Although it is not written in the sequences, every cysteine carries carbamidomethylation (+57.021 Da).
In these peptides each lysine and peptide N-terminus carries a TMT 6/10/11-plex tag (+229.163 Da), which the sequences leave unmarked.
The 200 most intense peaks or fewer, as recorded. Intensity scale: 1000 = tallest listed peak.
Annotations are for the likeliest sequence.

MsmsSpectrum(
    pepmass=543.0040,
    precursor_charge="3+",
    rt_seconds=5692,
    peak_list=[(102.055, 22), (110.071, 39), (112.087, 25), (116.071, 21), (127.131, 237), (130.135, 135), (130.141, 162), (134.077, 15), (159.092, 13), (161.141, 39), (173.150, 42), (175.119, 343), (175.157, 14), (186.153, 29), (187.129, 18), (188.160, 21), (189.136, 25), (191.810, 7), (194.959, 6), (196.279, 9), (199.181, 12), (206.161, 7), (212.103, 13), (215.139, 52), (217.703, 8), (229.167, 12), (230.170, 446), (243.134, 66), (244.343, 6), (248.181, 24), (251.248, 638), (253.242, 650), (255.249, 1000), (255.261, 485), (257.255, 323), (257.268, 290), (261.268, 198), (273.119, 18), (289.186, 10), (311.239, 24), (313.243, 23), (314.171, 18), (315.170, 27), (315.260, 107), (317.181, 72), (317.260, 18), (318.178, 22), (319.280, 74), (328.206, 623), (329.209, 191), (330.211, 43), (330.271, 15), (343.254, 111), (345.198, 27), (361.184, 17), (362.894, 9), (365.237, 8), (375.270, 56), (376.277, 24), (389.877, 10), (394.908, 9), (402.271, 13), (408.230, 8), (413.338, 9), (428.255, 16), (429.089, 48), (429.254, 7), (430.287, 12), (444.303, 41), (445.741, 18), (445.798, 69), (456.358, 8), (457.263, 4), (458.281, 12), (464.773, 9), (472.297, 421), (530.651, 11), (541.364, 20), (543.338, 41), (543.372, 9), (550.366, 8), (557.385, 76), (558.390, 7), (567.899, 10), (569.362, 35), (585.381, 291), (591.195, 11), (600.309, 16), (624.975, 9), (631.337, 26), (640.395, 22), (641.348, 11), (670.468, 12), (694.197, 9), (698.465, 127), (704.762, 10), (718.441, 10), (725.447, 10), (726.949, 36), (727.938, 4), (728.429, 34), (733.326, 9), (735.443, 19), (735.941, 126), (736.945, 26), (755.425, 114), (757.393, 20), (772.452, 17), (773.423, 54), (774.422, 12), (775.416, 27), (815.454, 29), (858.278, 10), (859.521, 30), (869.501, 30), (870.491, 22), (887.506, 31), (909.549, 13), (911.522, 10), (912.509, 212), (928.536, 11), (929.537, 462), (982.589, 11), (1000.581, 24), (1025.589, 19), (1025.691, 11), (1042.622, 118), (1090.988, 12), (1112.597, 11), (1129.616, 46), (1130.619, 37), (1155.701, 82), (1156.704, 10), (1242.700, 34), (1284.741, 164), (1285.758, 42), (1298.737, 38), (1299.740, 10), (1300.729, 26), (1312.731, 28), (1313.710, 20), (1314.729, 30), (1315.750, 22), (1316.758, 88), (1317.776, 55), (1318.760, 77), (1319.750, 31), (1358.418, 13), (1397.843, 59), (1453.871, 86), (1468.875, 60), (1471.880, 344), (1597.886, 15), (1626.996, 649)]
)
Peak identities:
175.119  y1 +R
361.184  y3 +AD
718.441  y4 +K
929.537  y6 +PN
1042.622  y7 +I
1155.701  y8 +I
1284.741  y9 +E
343.254  b1 +I
472.297  b2 +E
585.381  b3 +I
698.465  b4 +I
726.949  b9 2+
273.119  y2-NH3
815.454  y5-NH3
408.230  y5-NH3 2+
911.522  y6-H2O
912.509  y6-NH3
1025.589  y7-NH3
315.260  a1
444.303  a2
557.385  a3
670.468  a4
1626.996  p
569.362  internal-PNK
640.395  internal-PNKA
755.425  internal-PNKAD
102.055  immonium E
112.087  immonium R-NH3
230.170  whole tag
127.131  reporter ion
130.135  reporter ion
130.141  reporter ion
558.390  a3 iso1
1156.704  y8 iso1
Sequences that fit:
#1 IEIIPNKADR 0.99
Modifications: only the fixed ones
Molecular formula: C67[13C]8H129N17[15N]2O20
Explained intensity: 38%
Backbone bonds with an ion: 7 of 9
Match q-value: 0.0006
Neutral mass: 1625.990 Da

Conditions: The sample material stems from Cyprinodon variegatus. The sample: run type: fraction series; material: liver; sex: male; TMT mix: 5 ethinyl estradiol 100 ng/L pools and 5 solvent control (DMSO) pools; time: 7 days exposure. Proteins were subjected to digestion with trypsin. The peptides were measured on LTQ Orbitrap Elite.